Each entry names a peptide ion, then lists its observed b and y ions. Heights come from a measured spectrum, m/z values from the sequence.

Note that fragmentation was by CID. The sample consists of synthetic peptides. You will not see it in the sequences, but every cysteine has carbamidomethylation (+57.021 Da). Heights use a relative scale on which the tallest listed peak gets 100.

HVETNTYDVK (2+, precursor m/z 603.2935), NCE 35
mz=237.135 I=32.4 annotation=b2
mz=246.181 I=28.3 annotation=y2
mz=291.138 I=0.1 annotation=b5(2+)
mz=313.163 I=0.1 annotation=y5(2+)
mz=341.661 I=0.4 annotation=b6(2+)
mz=361.208 I=3.8 annotation=y3
mz=366.177 I=3.0 annotation=b3
mz=370.185 I=0.1 annotation=y6(2+)
mz=423.193 I=0.2 annotation=b7(2+)
mz=467.225 I=1.8 annotation=b4
mz=480.707 I=0.6 annotation=b8(2+)
mz=485.230 I=0.1 annotation=y8(2+)
mz=524.271 I=2.6 annotation=y4
mz=530.241 I=0.4 annotation=b9(2+)
mz=534.764 I=0.9 annotation=y9(2+)
mz=581.268 I=5.2 annotation=b5
mz=625.319 I=2.2 annotation=y5
mz=682.315 I=6.1 annotation=b6
mz=739.362 I=3.9 annotation=y6
mz=840.410 I=18.3 annotation=y7
mz=845.379 I=4.4 annotation=b7
mz=960.406 I=73.6 annotation=b8
mz=969.452 I=100.0 annotation=y8
mz=1059.474 I=15.0 annotation=b9
mz=1068.521 I=25.9 annotation=y9

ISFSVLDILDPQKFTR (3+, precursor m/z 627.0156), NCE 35
mz=201.123 I=3.8 annotation=b2
mz=276.167 I=0.1 annotation=y2
mz=276.169 I=0.1 annotation=y4(2+)
mz=340.198 I=0.2 annotation=y5(2+)
mz=348.192 I=0.2 annotation=b3
mz=388.724 I=4.5 annotation=y6(2+)
mz=423.235 I=0.5 annotation=y3
mz=435.224 I=1.1 annotation=b4
mz=446.238 I=10.8 annotation=y7(2+)
mz=502.780 I=2.0 annotation=y8(2+)
mz=534.292 I=2.9 annotation=b5
mz=551.330 I=0.2 annotation=y4
mz=559.322 I=2.7 annotation=y9(2+)
mz=616.835 I=6.5 annotation=y10(2+)
mz=647.376 I=0.6 annotation=b6
mz=673.377 I=25.8 annotation=y11(2+)
mz=679.389 I=0.2 annotation=y5
mz=722.912 I=10.4 annotation=y12(2+)
mz=762.403 I=0.6 annotation=b7
mz=766.428 I=23.7 annotation=y13(2+)
mz=776.441 I=0.8 annotation=y6
mz=839.962 I=100.0 annotation=y14(2+)
mz=875.487 I=2.2 annotation=b8
mz=883.478 I=41.1 annotation=y15(2+)
mz=891.468 I=0.2 annotation=y7
mz=988.571 I=1.4 annotation=b9
mz=1004.552 I=0.1 annotation=y8
mz=1103.598 I=0.6 annotation=b10
mz=1117.636 I=0.1 annotation=y9
mz=1328.710 I=0.1 annotation=b12

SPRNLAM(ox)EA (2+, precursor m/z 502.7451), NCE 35
mz=185.092 I=0.5 annotation=b2
mz=219.098 I=10.3 annotation=y2
mz=228.122 I=0.3 annotation=b4(2+)
mz=320.182 I=0.7 annotation=b6(2+)
mz=341.193 I=4.2 annotation=b3
mz=366.133 I=24.3 annotation=y3
mz=393.700 I=16.8 annotation=b7(2+)
mz=410.703 I=0.1 annotation=y7(2+)
mz=437.170 I=10.7 annotation=y4
mz=455.236 I=2.3 annotation=b4
mz=458.221 I=100.0 annotation=b8(2+)
mz=459.229 I=31.4 annotation=y8(2+)
mz=550.254 I=1.6 annotation=y5
mz=568.320 I=18.4 annotation=b5
mz=639.357 I=39.2 annotation=b6
mz=664.297 I=3.0 annotation=y6
mz=786.393 I=51.4 annotation=b7
mz=820.398 I=1.1 annotation=y7
mz=915.435 I=0.7 annotation=b8
mz=917.451 I=0.1 annotation=y8

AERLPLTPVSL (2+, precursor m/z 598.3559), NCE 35
mz=201.087 I=1.3 annotation=b2
mz=219.134 I=13.9 annotation=y2
mz=284.166 I=4.0 annotation=b5(2+)
mz=318.202 I=0.3 annotation=y3
mz=357.188 I=5.0 annotation=b3
mz=391.232 I=0.1 annotation=b7(2+)
mz=415.255 I=81.0 annotation=y4
mz=439.758 I=7.6 annotation=b8(2+)
mz=470.272 I=14.4 annotation=b4
mz=489.293 I=30.5 annotation=b9(2+)
mz=498.316 I=0.6 annotation=y9(2+)
mz=516.303 I=16.4 annotation=y5
mz=532.809 I=82.1 annotation=b10(2+)
mz=562.837 I=0.8 annotation=y10(2+)
mz=567.325 I=1.7 annotation=b5
mz=629.387 I=0.4 annotation=y6
mz=680.409 I=14.9 annotation=b6
mz=726.440 I=13.3 annotation=y7
mz=781.457 I=100.0 annotation=b7
mz=839.524 I=4.3 annotation=y8
mz=878.509 I=0.1 annotation=b8
mz=977.578 I=34.5 annotation=b9
mz=995.625 I=1.1 annotation=y9
mz=1064.610 I=1.5 annotation=b10

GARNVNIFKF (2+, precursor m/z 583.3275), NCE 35
mz=166.086 I=1.3 annotation=y1
mz=285.167 I=2.3 annotation=b3
mz=294.181 I=12.6 annotation=y2
mz=306.664 I=0.8 annotation=b6(2+)
mz=363.206 I=2.5 annotation=b7(2+)
mz=384.226 I=0.7 annotation=y6(2+)
mz=399.210 I=2.1 annotation=b4
mz=436.741 I=10.7 annotation=b8(2+)
mz=441.248 I=12.1 annotation=y7(2+)
mz=441.250 I=12.1 annotation=y3
mz=498.278 I=4.4 annotation=b5
mz=500.788 I=24.5 annotation=b9(2+)
mz=554.334 I=5.1 annotation=y4
mz=612.321 I=9.3 annotation=b6
mz=668.377 I=2.0 annotation=y5
mz=725.405 I=49.9 annotation=b7
mz=767.445 I=0.6 annotation=y6
mz=872.474 I=100.0 annotation=b8
mz=881.488 I=2.0 annotation=y7
mz=1000.569 I=5.5 annotation=b9
mz=1037.589 I=0.6 annotation=y8

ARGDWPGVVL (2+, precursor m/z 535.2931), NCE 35
mz=228.146 I=0.2 annotation=b2
mz=231.170 I=14.3 annotation=y2
mz=285.167 I=0.1 annotation=b3
mz=293.640 I=0.1 annotation=b5(2+)
mz=330.239 I=0.3 annotation=y3
mz=342.167 I=0.1 annotation=b6(2+)
mz=370.677 I=0.2 annotation=b7(2+)
mz=387.260 I=0.2 annotation=y4
mz=400.194 I=0.9 annotation=b4
mz=420.212 I=24.1 annotation=b8(2+)
mz=469.746 I=100.0 annotation=b9(2+)
mz=484.313 I=9.7 annotation=y5
mz=499.775 I=0.1 annotation=y9(2+)
mz=586.273 I=9.3 annotation=b5
mz=670.392 I=0.7 annotation=y6
mz=683.326 I=0.4 annotation=b6
mz=740.347 I=1.1 annotation=b7
mz=785.419 I=0.1 annotation=y7
mz=839.416 I=36.9 annotation=b8
mz=842.441 I=1.0 annotation=y8
mz=938.484 I=3.8 annotation=b9

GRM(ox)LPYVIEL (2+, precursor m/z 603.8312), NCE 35
mz=214.130 I=0.1 annotation=b2
mz=261.145 I=6.8 annotation=y2
mz=361.165 I=0.3 annotation=b3
mz=374.229 I=9.2 annotation=y3
mz=417.221 I=2.0 annotation=b7(2+)
mz=473.763 I=18.5 annotation=b8(2+)
mz=474.249 I=10.7 annotation=b4
mz=538.284 I=100.0 annotation=b9(2+)
mz=571.302 I=0.9 annotation=b5
mz=575.320 I=0.4 annotation=y9(2+)
mz=636.360 I=0.2 annotation=y5
mz=733.413 I=4.4 annotation=y6
mz=734.365 I=4.6 annotation=b6
mz=833.434 I=19.6 annotation=b7
mz=846.497 I=0.2 annotation=y7
mz=946.518 I=33.8 annotation=b8
mz=993.533 I=0.1 annotation=y8
mz=1075.560 I=2.6 annotation=b9

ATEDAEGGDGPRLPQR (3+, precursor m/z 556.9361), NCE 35
mz=173.092 I=6.8 annotation=b2
mz=175.119 I=0.2 annotation=y1
mz=200.619 I=0.1 annotation=y3(2+)
mz=257.161 I=0.2 annotation=y4(2+)
mz=302.135 I=2.2 annotation=b3
mz=303.178 I=0.3 annotation=y2
mz=335.211 I=0.1 annotation=y5(2+)
mz=383.738 I=1.7 annotation=y6(2+)
mz=400.230 I=1.9 annotation=y3
mz=412.248 I=42.0 annotation=y7(2+)
mz=417.162 I=7.7 annotation=b4
mz=488.199 I=10.5 annotation=b5
mz=498.273 I=12.7 annotation=y9(2+)
mz=513.314 I=1.1 annotation=y4
mz=526.783 I=59.8 annotation=y10(2+)
mz=578.747 I=0.3 annotation=b12(2+)
mz=591.305 I=47.9 annotation=y11(2+)
mz=617.241 I=8.1 annotation=b6
mz=626.823 I=27.4 annotation=y12(2+)
mz=635.289 I=0.2 annotation=b13(2+)
mz=669.415 I=0.5 annotation=y5
mz=674.263 I=2.4 annotation=b7
mz=684.337 I=58.1 annotation=y13(2+)
mz=731.284 I=1.2 annotation=b8
mz=747.845 I=0.2 annotation=b15(2+)
mz=748.858 I=100.0 annotation=y14(2+)
mz=766.468 I=0.2 annotation=y6
mz=799.382 I=4.5 annotation=y15(2+)
mz=823.490 I=1.1 annotation=y7
mz=846.311 I=3.4 annotation=b9
mz=903.333 I=0.3 annotation=b10
mz=938.517 I=0.1 annotation=y8
mz=1052.560 I=0.1 annotation=y10
mz=1269.571 I=0.1 annotation=b13

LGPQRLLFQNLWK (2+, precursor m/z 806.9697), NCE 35
mz=268.166 I=0.4 annotation=b3
mz=333.192 I=32.7 annotation=y2
mz=333.208 I=32.7 annotation=b6(2+)
mz=396.224 I=1.2 annotation=b4
mz=418.227 I=2.1 annotation=y6(2+)
mz=446.276 I=9.5 annotation=y3
mz=463.285 I=1.4 annotation=b8(2+)
mz=527.314 I=8.9 annotation=b9(2+)
mz=531.311 I=4.4 annotation=y8(2+)
mz=552.325 I=11.8 annotation=b5
mz=560.319 I=19.4 annotation=y4
mz=584.335 I=42.1 annotation=b10(2+)
mz=609.361 I=4.5 annotation=y9(2+)
mz=640.877 I=71.8 annotation=b11(2+)
mz=665.409 I=15.6 annotation=b6
mz=673.391 I=5.9 annotation=y10(2+)
mz=688.378 I=15.8 annotation=y5
mz=721.917 I=38.1 annotation=y11(2+)
mz=733.917 I=20.4 annotation=b12(2+)
mz=750.428 I=30.4 annotation=y12(2+)
mz=778.493 I=100.0 annotation=b7
mz=835.446 I=29.6 annotation=y6
mz=925.562 I=38.8 annotation=b8
mz=948.530 I=11.0 annotation=y7
mz=1053.620 I=38.8 annotation=b9
mz=1061.614 I=7.6 annotation=y8
mz=1167.663 I=29.0 annotation=b10
mz=1217.715 I=3.4 annotation=y9
mz=1280.747 I=92.3 annotation=b11
mz=1345.774 I=1.1 annotation=y10
mz=1442.827 I=0.4 annotation=y11
mz=1466.827 I=22.3 annotation=b12
mz=1499.848 I=0.1 annotation=y12

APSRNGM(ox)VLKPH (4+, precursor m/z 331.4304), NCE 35
mz=127.068 I=0.1 annotation=y2(2+)
mz=127.746 I=0.1 annotation=y3(3+)
mz=156.077 I=0.6 annotation=y1
mz=165.441 I=0.1 annotation=y4(3+)
mz=169.097 I=1.4 annotation=b2
mz=191.116 I=0.1 annotation=y3(2+)
mz=198.464 I=0.1 annotation=y5(3+)
mz=206.619 I=0.2 annotation=b4(2+)
mz=247.476 I=0.2 annotation=y6(3+)
mz=247.658 I=0.2 annotation=y4(2+)
mz=253.130 I=1.3 annotation=y2
mz=256.129 I=0.1 annotation=b3
mz=263.640 I=0.1 annotation=b5(2+)
mz=292.151 I=0.1 annotation=b6(2+)
mz=297.192 I=0.1 annotation=y5(2+)
mz=365.669 I=0.6 annotation=b7(2+)
mz=370.710 I=0.2 annotation=y6(2+)
mz=381.224 I=0.8 annotation=y3
mz=385.541 I=36.5 annotation=y10(3+)
mz=399.221 I=0.5 annotation=y7(2+)
mz=412.230 I=3.5 annotation=b4
mz=415.203 I=0.7 annotation=b8(2+)
mz=417.892 I=100.0 annotation=y11(3+)
mz=456.242 I=0.5 annotation=y8(2+)
mz=471.745 I=0.1 annotation=b9(2+)
mz=494.309 I=0.6 annotation=y4
mz=534.293 I=0.2 annotation=y9(2+)
mz=577.809 I=0.4 annotation=y10(2+)
mz=583.295 I=0.4 annotation=b6
mz=584.319 I=0.1 annotation=b11(2+)
mz=593.377 I=0.5 annotation=y5
mz=942.483 I=0.1 annotation=b9

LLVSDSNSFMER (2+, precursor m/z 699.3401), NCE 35
mz=227.175 I=18.8 annotation=b2
mz=304.162 I=5.2 annotation=y2
mz=326.244 I=14.1 annotation=b3
mz=413.276 I=5.4 annotation=b4
mz=435.202 I=13.9 annotation=y3
mz=493.206 I=1.8 annotation=y8(2+)
mz=528.303 I=11.6 annotation=b5
mz=536.722 I=1.7 annotation=y9(2+)
mz=582.270 I=12.1 annotation=y4
mz=586.256 I=71.4 annotation=y10(2+)
mz=615.335 I=6.2 annotation=b6
mz=642.798 I=7.6 annotation=y11(2+)
mz=669.302 I=14.8 annotation=y5
mz=729.378 I=4.8 annotation=b7
mz=783.345 I=14.6 annotation=y6
mz=816.410 I=3.3 annotation=b8
mz=870.377 I=22.7 annotation=y7
mz=963.478 I=6.3 annotation=b9
mz=985.404 I=26.3 annotation=y8
mz=1072.436 I=100.0 annotation=y9
mz=1094.519 I=3.0 annotation=b10
mz=1171.505 I=61.3 annotation=y10
mz=1223.561 I=4.8 annotation=b11
mz=1284.589 I=0.9 annotation=y11

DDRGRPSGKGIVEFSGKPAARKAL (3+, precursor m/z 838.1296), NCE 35
mz=244.171 I=0.6 annotation=y4(2+)
mz=279.690 I=0.1 annotation=y5(2+)
mz=315.208 I=0.7 annotation=y6(2+)
mz=331.234 I=4.7 annotation=y3
mz=349.172 I=0.7 annotation=b6(2+)
mz=363.735 I=2.5 annotation=y7(2+)
mz=387.162 I=2.8 annotation=b3
mz=421.199 I=2.1 annotation=b8(2+)
mz=427.782 I=3.3 annotation=y8(2+)
mz=444.184 I=3.6 annotation=b4
mz=456.293 I=1.2 annotation=y9(2+)
mz=485.247 I=7.2 annotation=b9(2+)
mz=487.335 I=3.3 annotation=y4
mz=513.757 I=1.1 annotation=b10(2+)
mz=558.372 I=11.1 annotation=y5
mz=570.299 I=7.3 annotation=b11(2+)
mz=573.343 I=10.5 annotation=y11(2+)
mz=600.285 I=8.9 annotation=b5
mz=619.834 I=10.5 annotation=b12(2+)
mz=629.409 I=78.9 annotation=y6
mz=637.864 I=7.2 annotation=y12(2+)
mz=684.355 I=38.4 annotation=b13(2+)
mz=687.399 I=5.4 annotation=y13(2+)
mz=697.338 I=3.4 annotation=b6
mz=726.462 I=100.0 annotation=y7
mz=743.941 I=11.7 annotation=y14(2+)
mz=757.889 I=20.8 annotation=b14(2+)
mz=772.451 I=33.1 annotation=y15(2+)
mz=784.370 I=6.3 annotation=b7
mz=801.405 I=28.0 annotation=b15(2+)
mz=829.916 I=14.4 annotation=b16(2+)
mz=841.391 I=1.4 annotation=b8
mz=854.557 I=10.7 annotation=y8
mz=893.963 I=49.4 annotation=b17(2+)
mz=908.526 I=0.9 annotation=y18(2+)
mz=911.578 I=28.8 annotation=y9
mz=942.490 I=0.9 annotation=b18(2+)
mz=957.052 I=41.2 annotation=y19(2+)
mz=969.486 I=4.6 annotation=b9
mz=978.008 I=3.1 annotation=b19(2+)
mz=998.611 I=27.4 annotation=y10
mz=1013.527 I=7.1 annotation=b20(2+)
mz=1026.508 I=2.3 annotation=b10
mz=1035.103 I=7.6 annotation=y20(2+)
mz=1063.613 I=27.5 annotation=y21(2+)
mz=1091.577 I=4.0 annotation=b21(2+)
mz=1139.592 I=1.2 annotation=b11
mz=1141.664 I=1.4 annotation=y22(2+)
mz=1145.679 I=50.4 annotation=y11
mz=1155.625 I=0.9 annotation=b22(2+)
mz=1238.660 I=0.7 annotation=b12
mz=1274.722 I=13.6 annotation=y12
mz=1367.703 I=0.2 annotation=b13
mz=1373.790 I=6.7 annotation=y13
mz=1486.874 I=1.4 annotation=y14
mz=1514.771 I=0.4 annotation=b14
mz=1543.896 I=4.8 annotation=y15
mz=1671.990 I=1.1 annotation=y16
mz=1729.012 I=0.9 annotation=y17
mz=1913.097 I=0.2 annotation=y19